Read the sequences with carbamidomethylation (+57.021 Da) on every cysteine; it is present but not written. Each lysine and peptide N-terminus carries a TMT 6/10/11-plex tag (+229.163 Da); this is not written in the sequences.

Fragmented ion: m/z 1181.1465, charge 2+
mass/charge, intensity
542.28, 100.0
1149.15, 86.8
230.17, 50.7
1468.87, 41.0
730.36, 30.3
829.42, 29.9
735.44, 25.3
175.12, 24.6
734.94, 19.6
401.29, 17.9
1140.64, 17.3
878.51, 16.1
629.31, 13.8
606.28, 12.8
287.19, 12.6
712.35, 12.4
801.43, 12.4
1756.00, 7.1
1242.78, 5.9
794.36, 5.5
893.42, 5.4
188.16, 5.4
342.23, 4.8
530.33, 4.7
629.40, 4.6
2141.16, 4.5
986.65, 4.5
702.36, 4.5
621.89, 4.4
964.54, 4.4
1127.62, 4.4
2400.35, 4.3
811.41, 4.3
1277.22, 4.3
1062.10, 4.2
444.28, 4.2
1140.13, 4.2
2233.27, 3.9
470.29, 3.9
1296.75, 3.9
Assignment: GM(+15.99)GDSTVPEQQKVELLR (high, 99%)
PTMs: oxidation on M2
Molecular formula: C95[13C]8H175N25[15N]2O33S
Calculated mass: 2360.2775 Da
Error: +0.4 ppm
Protein: Carnitine O-acetyltransferase (Crat, P47934)
Order taken from the database: G3-D4, S5-T6, P8-E9, Q10-K12
Marked peaks:
* 175.12 = y1
* 230.17 = tag ion
* 287.19 = b1
* 401.29 = y3
* 530.33 = y4
* 542.28 = b4-CH4SO
* 606.28 = b4
* 621.89 = y8 2+
* 629.31 = b5-CH4SO
* 629.40 = y5
* 730.36 = b6-CH4SO
* 734.94 = y10 2+
* 735.44 = y10 2+ 13C
* 794.36 = b6
* 829.42 = b7-CH4SO
* 878.51 = y13 2+
* 893.42 = b7
* 964.54 = y15 2+
* 1149.15 = p-CH4SO 2+
* 1242.78 = y8
* 1468.87 = y10
* 1756.00 = y13

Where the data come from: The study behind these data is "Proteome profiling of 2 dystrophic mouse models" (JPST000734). Source organism: Mus musculus. Conditions of this sample: strain: C57BL/6 background; material: tibialis anterior muscle; health: mixed: healthy and Duchenne muscular dystrophy models; time: 16 weeks of age; multiplexed genotypes: wild type, mdx, mdx52 (3 mice each); fraction: IEF fraction 55. The proteins were cleaved with trypsin. Note that the data were acquired on Q Exactive with HCD fragmentation.